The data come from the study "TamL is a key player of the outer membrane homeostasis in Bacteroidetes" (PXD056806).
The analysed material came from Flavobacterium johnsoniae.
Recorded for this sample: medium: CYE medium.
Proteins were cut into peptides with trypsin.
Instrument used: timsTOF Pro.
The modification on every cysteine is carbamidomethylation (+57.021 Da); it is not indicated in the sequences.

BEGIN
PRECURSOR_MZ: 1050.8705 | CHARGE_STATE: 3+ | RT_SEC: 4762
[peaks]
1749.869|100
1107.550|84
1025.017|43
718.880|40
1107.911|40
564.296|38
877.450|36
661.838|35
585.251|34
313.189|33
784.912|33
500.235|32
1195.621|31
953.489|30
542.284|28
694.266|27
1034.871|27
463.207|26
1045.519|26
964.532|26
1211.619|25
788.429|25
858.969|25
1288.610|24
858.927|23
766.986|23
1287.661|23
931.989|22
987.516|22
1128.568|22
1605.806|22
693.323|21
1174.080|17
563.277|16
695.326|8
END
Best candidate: IAGRPEQAEVEAAIDQAIADGPALAMVNSDK, probability 0.90
Mass error: +7.4 ppm; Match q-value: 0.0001
Interpreted peaks: internal-QAI (313.189), y4 (463.207), b13^2 (661.838), y6 (693.323), y8 (877.450), b18^2 (931.989), b20^2 (1025.017), y10 (1045.519), b23-H2O^2 (1128.568), y13 (1288.610), b17 (1749.869)